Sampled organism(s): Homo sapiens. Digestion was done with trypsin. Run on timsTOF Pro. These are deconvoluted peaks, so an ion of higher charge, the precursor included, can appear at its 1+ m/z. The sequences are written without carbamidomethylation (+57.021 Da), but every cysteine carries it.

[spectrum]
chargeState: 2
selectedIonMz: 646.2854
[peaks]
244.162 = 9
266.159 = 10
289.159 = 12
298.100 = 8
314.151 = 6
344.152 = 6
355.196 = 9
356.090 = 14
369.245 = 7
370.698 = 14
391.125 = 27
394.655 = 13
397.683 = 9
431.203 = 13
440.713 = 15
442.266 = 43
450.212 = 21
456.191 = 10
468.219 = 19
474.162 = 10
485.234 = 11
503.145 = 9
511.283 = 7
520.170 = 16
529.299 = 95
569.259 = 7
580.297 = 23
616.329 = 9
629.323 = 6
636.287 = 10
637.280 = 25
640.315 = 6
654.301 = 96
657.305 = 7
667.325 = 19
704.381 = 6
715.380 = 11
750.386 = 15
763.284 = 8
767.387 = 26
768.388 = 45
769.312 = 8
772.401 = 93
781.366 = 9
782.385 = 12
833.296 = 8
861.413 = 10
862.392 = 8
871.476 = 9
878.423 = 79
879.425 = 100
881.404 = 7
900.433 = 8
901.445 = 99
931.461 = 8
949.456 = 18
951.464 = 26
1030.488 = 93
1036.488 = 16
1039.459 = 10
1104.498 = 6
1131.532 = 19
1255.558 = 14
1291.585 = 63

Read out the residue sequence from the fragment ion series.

Precursor at m/z 646.2854 and 2+, hence neutral mass 1290.556 Da.

Starting from water plus a proton (19.018), the y series reads from the C-terminus:
y2 244.162: +225.144 = a gap consistent with K + P
y4 442.266: +198.104 = a gap consistent with P + T
y5 529.299: +87.033 = S
y6 715.380: +186.081 = W
y7 772.401: +57.021 = G
y8 901.445: +129.044 = E
y9 1030.488: +129.043 = E
y10 1131.532: +101.044 = T
Last y ion to MH+: 160.03 = C(+57.02)

b-ion ladder, read starting at the N-terminus, from a single proton (1.007):
b 391.125: +390.118 = unidentified residues
b 520.170: +129.045 = E

Putting the steps together: CTEEGWS{198.104}{225.144}. This is not a full sequence.

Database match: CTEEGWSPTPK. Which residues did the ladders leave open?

PT weighs 198.100, for the gap of 198.104.
PK weighs 225.148, for the gap of 225.144.
The whole peptide comes to 1290.555 Da, against 1290.556 measured.

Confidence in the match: 99%
Fragment annotation:
m/z 901.445: y8
m/z 529.299: y5
m/z 1030.488: y9
m/z 772.401: y7
m/z 442.266: y4
m/z 391.125: b3
m/z 637.280: parent-H2O++
m/z 1131.532: y10
m/z 520.170: b4
m/z 715.380: y6
m/z 244.162: y2
m/z 511.283: y5-H2O